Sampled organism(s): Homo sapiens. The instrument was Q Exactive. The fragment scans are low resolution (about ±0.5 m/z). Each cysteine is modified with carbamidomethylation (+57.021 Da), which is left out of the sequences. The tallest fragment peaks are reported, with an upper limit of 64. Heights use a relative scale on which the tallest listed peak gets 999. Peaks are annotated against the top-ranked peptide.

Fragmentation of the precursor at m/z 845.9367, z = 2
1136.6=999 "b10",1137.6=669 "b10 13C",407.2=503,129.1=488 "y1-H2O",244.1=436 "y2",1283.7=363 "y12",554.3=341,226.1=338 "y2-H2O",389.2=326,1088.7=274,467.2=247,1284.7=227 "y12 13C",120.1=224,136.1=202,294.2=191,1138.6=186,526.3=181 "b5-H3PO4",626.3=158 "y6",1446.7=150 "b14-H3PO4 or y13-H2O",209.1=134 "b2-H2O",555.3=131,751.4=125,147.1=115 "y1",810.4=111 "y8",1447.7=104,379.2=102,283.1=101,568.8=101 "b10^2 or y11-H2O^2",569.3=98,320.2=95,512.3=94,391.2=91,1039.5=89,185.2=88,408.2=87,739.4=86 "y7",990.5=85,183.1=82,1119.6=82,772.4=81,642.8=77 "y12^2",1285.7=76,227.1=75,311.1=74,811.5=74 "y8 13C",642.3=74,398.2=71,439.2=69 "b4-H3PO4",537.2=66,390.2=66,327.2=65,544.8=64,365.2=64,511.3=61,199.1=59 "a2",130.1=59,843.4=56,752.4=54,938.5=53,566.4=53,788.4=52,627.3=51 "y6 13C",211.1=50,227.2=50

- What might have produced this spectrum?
  (+42.01)-ALT(+79.97)ESKEALATPLPK (confidence 90%); (+42.01)-ALTES(+79.97)KEALATPLPK (confidence 5%)

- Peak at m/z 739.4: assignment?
  m/z 739.4 is assigned as y7, that is, the last 7 residues (LATPLPK), charge 1+.

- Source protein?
  UPF0415 protein C7orf25 (C7orf25, Q9BPX7), residues 399 to 413.

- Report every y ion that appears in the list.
  y1, y2, y6, y7, y8 and y12.